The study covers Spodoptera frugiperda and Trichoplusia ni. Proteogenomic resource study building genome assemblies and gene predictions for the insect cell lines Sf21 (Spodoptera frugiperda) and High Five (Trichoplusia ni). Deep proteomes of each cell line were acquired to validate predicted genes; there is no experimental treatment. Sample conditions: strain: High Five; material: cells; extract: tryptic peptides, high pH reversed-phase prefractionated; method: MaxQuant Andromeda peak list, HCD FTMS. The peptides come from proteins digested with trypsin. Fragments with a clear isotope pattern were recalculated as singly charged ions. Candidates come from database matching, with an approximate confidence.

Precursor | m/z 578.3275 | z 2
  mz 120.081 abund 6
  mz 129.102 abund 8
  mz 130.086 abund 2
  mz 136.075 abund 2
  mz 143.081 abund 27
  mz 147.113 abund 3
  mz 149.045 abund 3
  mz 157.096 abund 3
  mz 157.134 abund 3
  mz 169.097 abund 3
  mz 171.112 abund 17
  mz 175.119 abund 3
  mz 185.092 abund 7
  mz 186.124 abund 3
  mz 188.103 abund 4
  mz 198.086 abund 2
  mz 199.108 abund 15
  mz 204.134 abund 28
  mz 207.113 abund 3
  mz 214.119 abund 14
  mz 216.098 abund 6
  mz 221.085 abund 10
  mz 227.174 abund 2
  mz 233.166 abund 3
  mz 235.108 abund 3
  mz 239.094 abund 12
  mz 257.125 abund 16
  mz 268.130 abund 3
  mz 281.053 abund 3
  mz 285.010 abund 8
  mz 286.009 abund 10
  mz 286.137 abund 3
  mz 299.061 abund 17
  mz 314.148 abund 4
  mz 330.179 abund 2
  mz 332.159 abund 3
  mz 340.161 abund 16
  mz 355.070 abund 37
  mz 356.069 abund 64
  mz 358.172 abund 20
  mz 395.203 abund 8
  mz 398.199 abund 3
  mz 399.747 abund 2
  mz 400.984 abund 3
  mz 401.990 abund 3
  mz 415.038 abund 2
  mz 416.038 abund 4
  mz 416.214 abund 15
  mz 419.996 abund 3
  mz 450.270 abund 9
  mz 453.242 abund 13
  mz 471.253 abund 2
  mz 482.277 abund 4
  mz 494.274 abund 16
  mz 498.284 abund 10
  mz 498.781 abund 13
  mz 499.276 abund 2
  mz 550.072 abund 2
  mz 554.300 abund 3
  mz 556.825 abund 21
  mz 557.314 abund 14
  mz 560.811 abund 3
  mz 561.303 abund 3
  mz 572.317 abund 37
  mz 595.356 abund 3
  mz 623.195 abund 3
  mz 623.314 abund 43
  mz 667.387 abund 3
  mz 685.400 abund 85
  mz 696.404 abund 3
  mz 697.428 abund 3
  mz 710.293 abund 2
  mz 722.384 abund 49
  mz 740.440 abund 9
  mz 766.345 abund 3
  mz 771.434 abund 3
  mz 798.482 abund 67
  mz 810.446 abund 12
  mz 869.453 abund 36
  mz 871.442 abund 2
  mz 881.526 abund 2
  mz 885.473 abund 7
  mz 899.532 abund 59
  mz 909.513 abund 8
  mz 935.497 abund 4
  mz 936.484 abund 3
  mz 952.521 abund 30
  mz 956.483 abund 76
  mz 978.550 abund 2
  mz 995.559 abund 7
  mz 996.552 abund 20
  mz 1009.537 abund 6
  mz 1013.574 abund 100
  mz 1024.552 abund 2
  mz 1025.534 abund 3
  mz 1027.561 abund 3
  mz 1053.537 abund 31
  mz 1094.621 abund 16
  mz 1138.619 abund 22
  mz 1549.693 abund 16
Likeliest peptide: [Carbamyl]-VNTLIRPDGK (fairly high)
Modifications: carbamylation on the N-terminus | Elemental formula: C49H86N16O16 | Error: -0.3 ppm | Bonds covered: 8 of 9 | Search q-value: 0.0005
Peak identities: [(147.11, "y1"), (204.13, "y2"), (416.21, "y4"), (572.32, "y5"), (685.40, "y6"), (798.48, "y7"), (399.75, "y7 2+"), (899.53, "y8"), (450.27, "y8 2+"), (1013.57, "y9"), (143.08, "b1"), (257.13, "b2"), (358.17, "b3"), (471.25, "b4"), (740.44, "b6"), (952.52, "b8"), (1009.54, "b9"), (129.10, "y1-H2O"), (130.09, "y1-NH3"), (186.12, "y2-H2O"), (398.20, "y4-H2O"), (554.30, "y5-H2O"), (667.39, "y6-H2O"), (881.53, "y8-H2O"), (995.56, "y9-H2O"), (996.55, "y9-NH3"), (498.28, "y9-H2O 2+"), (498.78, "y9-NH3 2+"), (340.16, "b3-H2O"), (453.24, "b4-H2O"), (935.50, "b8-NH3"), (330.18, "a3"), (188.10, "internal NT-CO"), (198.09, "internal NT-H2O"), (216.10, "internal NT"), (227.17, "internal LI")]